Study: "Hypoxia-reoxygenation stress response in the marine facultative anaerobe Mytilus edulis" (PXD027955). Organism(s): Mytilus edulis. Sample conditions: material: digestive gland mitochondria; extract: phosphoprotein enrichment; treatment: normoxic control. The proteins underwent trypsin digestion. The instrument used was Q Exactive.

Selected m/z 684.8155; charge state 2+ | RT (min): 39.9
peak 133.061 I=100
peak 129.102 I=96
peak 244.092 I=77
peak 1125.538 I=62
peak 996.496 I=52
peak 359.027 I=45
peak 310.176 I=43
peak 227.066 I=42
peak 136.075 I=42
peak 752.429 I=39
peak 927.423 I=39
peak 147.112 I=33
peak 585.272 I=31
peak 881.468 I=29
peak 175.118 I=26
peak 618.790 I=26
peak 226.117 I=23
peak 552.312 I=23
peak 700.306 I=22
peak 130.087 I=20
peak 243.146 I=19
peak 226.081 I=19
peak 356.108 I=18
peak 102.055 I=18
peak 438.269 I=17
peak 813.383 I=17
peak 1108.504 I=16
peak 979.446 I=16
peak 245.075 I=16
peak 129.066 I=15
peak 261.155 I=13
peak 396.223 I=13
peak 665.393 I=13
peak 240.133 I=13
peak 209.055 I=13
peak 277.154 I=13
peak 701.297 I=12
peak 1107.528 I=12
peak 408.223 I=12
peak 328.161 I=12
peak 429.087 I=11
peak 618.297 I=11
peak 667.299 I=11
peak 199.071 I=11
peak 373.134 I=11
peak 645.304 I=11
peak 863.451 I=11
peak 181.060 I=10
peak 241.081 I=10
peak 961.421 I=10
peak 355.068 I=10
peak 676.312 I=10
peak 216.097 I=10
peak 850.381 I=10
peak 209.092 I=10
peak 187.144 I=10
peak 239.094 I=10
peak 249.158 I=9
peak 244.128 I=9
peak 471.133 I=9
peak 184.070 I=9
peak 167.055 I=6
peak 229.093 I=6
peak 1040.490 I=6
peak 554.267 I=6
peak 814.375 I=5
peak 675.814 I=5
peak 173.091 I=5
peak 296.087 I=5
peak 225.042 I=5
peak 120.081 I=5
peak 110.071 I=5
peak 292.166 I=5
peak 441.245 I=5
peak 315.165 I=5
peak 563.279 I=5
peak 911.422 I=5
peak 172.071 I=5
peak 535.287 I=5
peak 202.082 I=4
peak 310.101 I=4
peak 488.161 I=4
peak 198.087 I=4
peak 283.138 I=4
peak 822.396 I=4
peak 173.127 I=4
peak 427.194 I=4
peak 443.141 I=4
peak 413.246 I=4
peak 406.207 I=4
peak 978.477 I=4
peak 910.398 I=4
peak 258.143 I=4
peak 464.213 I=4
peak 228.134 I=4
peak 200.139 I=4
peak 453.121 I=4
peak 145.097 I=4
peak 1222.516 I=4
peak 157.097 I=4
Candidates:
* DQEDESLNKYK (99%)
Modified residues: none | Monoisotopic mass: 1367.6205 Da | Precursor error: -3.0 ppm | Bond coverage: 9 of 10
Matched peaks: 129.102: y1-H2O | 244.092: b2 | 1125.538: y9 | 996.496: y8 | 310.176: y2 | 227.066: b2-NH3 | 136.075: Y immonium | 752.429: y6 | 147.112: y1 | 881.468: y7 | 618.790: y10-NH3^2 | 552.312: y4 | 130.087: y1-NH3 | 243.146: NK internal | 226.081: b2-H2O | 356.108: b3-NH3 | 102.055: E immonium | 438.269: y3 | 1108.504: y9-NH3 | 245.075: ED internal | 665.393: y5 | 1107.528: y9-H2O | 618.297: y10-H2O^2 | 373.134: b3 | 863.451: y7-H2O | 216.097: a2 | 471.133: b4-NH3 | 554.267: y9-H2O^2 | 675.814: prec-H2O^2 | 292.166: y2-H2O | 315.165: SLN internal | 563.279: y9^2 | 535.287: y4-NH3 | 488.161: b4 | 406.207: NKY internal | 978.477: y8-H2O | 228.134: LN internal | 200.139: LN-CO internal | 1222.516: b10